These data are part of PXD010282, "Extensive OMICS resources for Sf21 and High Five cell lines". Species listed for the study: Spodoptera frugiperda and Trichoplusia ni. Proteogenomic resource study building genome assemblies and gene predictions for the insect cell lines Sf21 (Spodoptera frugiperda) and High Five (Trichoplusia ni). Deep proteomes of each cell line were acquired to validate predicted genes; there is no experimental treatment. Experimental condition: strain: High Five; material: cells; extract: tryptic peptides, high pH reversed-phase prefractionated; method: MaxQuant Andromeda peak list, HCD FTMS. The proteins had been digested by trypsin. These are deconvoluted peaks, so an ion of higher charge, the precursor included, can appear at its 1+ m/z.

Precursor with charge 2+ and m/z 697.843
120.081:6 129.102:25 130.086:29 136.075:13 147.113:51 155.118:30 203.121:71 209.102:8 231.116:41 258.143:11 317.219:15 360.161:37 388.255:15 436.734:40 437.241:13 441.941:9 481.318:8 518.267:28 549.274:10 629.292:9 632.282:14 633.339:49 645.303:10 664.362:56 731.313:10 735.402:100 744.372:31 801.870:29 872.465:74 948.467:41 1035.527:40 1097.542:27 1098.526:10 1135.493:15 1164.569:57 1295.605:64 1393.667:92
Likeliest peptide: VMEYHAFEAGLK [0.99]
Chemical formula: C64H95N15O18S; Backbone bonds with an ion: 10 of 11; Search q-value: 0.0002; Source protein: PiRNA biogenesis protein EXD1-like (LOC113508448, A0A7E5X4H2)
Assigned peaks:
immonium F 120.081
y1-H2O 129.102
y1-NH3 130.086
immonium Y 136.075
y1 147.113
a2 203.121
HA internal 209.102
b2 231.116
y3 317.219
b3 360.161
y4 388.255
y8^2 436.734
y9^2 518.267
y6 664.362
b6 731.313
y7 735.402
y8 872.465
y9 1035.527
b10 1135.493
y10 1164.569
y11 1295.605